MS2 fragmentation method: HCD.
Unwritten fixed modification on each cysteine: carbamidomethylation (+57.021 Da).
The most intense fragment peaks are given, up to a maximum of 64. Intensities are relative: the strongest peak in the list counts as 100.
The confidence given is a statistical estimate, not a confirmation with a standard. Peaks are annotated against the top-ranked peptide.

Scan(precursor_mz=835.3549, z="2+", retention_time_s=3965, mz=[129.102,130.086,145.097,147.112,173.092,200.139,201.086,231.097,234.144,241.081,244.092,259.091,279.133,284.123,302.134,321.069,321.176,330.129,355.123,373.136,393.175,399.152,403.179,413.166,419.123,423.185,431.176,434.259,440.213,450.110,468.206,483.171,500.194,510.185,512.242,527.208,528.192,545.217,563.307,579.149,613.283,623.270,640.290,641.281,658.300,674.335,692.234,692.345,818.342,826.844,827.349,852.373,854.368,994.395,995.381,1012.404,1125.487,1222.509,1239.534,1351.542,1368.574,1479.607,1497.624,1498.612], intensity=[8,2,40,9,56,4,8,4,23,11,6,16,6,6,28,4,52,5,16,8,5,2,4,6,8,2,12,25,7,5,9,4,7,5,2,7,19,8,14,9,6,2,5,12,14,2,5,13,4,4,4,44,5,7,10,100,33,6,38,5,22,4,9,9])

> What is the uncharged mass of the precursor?
Mass (neutral) 1668.695 Da, computed as (m/z − 1.00728) × 2.

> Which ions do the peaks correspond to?
y1 +K (147.112) | y2 +S (234.144) | y3 +S (321.176) | y4 +L (434.259) | y5 +E (563.307) | y6 +E (692.345) | y7 +C (852.373) | y8 +C (1012.404) | y9 +L (1125.487) | y10 +N (1239.534) | y11 +E (1368.574) | y12 +E (1497.624) | b2 +TA (173.092) | b3 +E (302.134) | b4 +E (431.176) | b5 +N (545.217) | b6 +L (658.300) | y1-18 (129.102) | y1-17 (130.086) | y6-18 (674.335) | y8-18 (994.395) | y8-17 (995.381) | y10-17 (1222.509) | y11-17 (1351.542) | y12-18 (1479.607) | b3-18 (284.123) | b4-18 (413.166) | b5-18 (527.208) | b5-17 (528.192) | b6-18 (640.290) | b6-17 (641.281) | a2 (145.097) | a4 (403.179) | precursor-17^2 (826.844) | AE internal (201.086) | EE-28 internal (231.097) | EE-18 internal (241.081) | EN internal (244.092) | EE internal (259.091) | CC internal (321.069) | AEE internal (330.129) | EEN-18 internal (355.123) | EEN internal (373.136) | CEE internal (419.123) | CCE internal (450.110) | CCEE internal (579.149) | precursor-17^2 M+1 (827.349)

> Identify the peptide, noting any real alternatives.
TAEENLCCEELSSK
Confidence in the match: 0.99
Alternatives: n/a

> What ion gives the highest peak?
m/z 1012.404: y8, the last 8 residues (CCEELSSK), charge 1+.